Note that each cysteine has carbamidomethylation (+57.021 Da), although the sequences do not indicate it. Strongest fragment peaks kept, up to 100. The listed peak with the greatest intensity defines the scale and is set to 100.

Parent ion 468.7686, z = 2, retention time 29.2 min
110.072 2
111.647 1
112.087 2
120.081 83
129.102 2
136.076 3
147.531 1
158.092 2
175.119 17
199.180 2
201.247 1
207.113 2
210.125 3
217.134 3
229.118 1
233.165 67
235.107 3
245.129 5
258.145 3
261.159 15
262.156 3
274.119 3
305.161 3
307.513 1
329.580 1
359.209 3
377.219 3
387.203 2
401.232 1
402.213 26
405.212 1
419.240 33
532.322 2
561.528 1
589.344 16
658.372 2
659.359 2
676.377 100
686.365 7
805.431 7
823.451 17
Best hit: LFSGIPFR [near certain]
Modified residues: none
Molecular formula: C46H69N11O10
Calculated monoisotopic mass: 935.5229 Da
Mass error: -0.3 ppm
Share of listed intensity explained: 92%
Cleavages seen: 6 of 7
Protein match: 40S ribosomal protein S3 (H312_02565, A0A059EYZ1)
Species: Anncaliia algerae
Neutral mass: 935.523 Da
Residues whose order the peaks leave open: P6-F7
Matched peaks: 676.377 y6; 120.081 imm. F; 233.165 a2; 419.240 y3; 402.213 y3-NH3; 823.451 y7; 175.119 y1; 589.344 y5; 261.159 b2; 805.431 y7-H2O; 245.129 int PF; 305.161 y2-NH3; 235.107 int FS; 258.145 int SGI; 377.219 a4; 217.134 int PF-CO; 532.322 y4; 659.359 y6-NH3; 658.372 y6-H2O; 158.092 y1-NH3; 207.113 int FS-CO; 387.203 b4-H2O; 112.087 imm. R-NH3; 401.232 y3-H2O; 405.212 b4

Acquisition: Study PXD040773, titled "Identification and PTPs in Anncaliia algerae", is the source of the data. The biological source of the sample is Anncaliia algerae. Cleaved with trypsin. The spectra come from Q Exactive HF, and fragmentation was by HCD.